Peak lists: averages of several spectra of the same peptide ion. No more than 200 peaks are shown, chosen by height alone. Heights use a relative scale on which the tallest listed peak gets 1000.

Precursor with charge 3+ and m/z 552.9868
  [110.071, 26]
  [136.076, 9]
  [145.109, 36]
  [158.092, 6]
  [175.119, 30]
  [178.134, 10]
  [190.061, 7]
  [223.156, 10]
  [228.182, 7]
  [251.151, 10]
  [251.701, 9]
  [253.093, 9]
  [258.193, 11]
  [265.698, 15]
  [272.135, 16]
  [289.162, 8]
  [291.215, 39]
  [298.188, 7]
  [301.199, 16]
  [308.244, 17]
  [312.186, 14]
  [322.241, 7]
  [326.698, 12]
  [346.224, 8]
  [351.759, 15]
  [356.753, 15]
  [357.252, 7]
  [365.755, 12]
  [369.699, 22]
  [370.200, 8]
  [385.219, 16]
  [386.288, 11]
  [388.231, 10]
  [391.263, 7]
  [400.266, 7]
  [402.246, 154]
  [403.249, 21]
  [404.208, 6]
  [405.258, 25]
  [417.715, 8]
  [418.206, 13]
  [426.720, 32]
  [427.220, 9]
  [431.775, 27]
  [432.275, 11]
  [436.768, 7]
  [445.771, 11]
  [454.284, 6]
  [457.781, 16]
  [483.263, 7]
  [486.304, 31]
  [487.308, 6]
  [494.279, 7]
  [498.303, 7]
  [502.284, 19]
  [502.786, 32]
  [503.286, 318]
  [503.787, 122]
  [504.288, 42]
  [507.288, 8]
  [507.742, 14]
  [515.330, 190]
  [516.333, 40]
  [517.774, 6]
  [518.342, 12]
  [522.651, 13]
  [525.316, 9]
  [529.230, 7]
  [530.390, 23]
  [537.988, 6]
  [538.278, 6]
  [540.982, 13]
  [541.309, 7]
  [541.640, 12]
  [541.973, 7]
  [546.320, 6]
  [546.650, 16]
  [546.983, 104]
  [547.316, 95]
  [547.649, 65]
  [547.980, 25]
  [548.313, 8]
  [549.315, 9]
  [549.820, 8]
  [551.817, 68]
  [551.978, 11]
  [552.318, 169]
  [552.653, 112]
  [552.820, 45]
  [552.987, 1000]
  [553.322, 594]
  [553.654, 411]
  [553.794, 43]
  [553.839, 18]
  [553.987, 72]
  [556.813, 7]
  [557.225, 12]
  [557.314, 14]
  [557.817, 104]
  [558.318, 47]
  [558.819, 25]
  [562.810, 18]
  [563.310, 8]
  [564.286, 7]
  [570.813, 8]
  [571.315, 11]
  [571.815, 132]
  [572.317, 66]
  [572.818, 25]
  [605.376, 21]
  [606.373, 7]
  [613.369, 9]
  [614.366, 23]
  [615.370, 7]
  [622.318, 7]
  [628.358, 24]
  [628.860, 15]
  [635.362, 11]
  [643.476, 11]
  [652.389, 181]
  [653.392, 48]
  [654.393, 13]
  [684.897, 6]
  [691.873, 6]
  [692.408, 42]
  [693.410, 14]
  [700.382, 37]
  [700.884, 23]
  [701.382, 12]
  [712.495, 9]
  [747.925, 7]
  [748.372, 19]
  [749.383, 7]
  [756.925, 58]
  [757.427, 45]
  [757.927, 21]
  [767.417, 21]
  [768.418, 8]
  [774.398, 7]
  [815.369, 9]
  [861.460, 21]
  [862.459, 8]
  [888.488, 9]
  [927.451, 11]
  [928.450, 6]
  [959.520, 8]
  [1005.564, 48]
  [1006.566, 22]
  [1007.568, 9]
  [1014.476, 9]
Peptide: [iTRAQ4plex]-IK[iTRAQ4plex]LSC[Carbamidomethyl]DHIINR
Reliability: very strong
Formula: C66[13C]6H125N21[15N]2O19S
Theoretical neutral mass: 1655.9385 Da
Intensity explained: 73%
Source protein: Small ribosomal subunit protein eS1 (RPS3A, O97313)
Protein positions: 84-94
Peak identities: 175.119 is y1 | 289.162 is y2 | 402.246 is y3 | 515.330 is y4 | 652.389 is y5 | 326.698 is y5(2+) | 767.417 is y6 | 927.451 is y7 | 1014.476 is y8 | 507.742 is y8(2+) | 564.286 is y9(2+) | 700.382 is y10(2+) | 258.193 is b1 | 530.390 is b2 | 265.698 is b2(2+) | 643.476 is b3 | 322.241 is b3(2+) | 365.755 is b4(2+) | 445.771 is b5(2+) | 1005.564 is b6 | 503.286 is b6(2+) | 571.815 is b7(2+) | 628.358 is b8(2+) | 684.897 is b9(2+) | 158.092 is y1-17 | 272.135 is y2-17 | 385.219 is y3-17 | 498.303 is y4-17 | 635.362 is y5-17 | 691.873 is y10-17(2+) | 712.495 is b4-18 | 356.753 is b4-18(2+) | 436.768 is b5-18(2+) | 494.279 is b6-18(2+) | 562.810 is b7-18(2+) | 546.983 is parent-18(3+) | 552.987 is parent(3+) | 223.156 is int HI-28 | 251.151 is int HI | 253.093 is int DH | 386.288 is int K[iTRAQ4plex]L | 110.071 is immonium H | 145.109 is tag ion | 357.252 is b4-18(2+) isotope | 403.249 is y3 isotope | 503.787 is b6(2+) isotope | 504.288 is b6(2+) 2nd isotope | 516.333 is y4 isotope | 547.316 is parent-18(3+) isotope | 547.649 is parent-18(3+) 2nd isotope | 547.980 is parent-18(3+) 3rd isotope | 553.322 is parent(3+) isotope | 553.654 is parent(3+) 2nd isotope | 553.987 is parent(3+) 3rd isotope | 563.310 is b7-18(2+) isotope | 572.317 is b7(2+) isotope | 572.818 is b7(2+) 2nd isotope | 628.860 is b8(2+) isotope | 653.392 is y5 isotope | 654.393 is y5 2nd isotope | 700.884 is y10(2+) isotope | 701.382 is y10(2+) 2nd isotope | 768.418 is y6 isotope | 928.450 is y7 isotope | 1006.566 is b6 isotope | 1007.568 is b6 2nd isotope

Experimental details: The sample was taken from Plasmodium falciparum. Note that fragmentation was by HCD.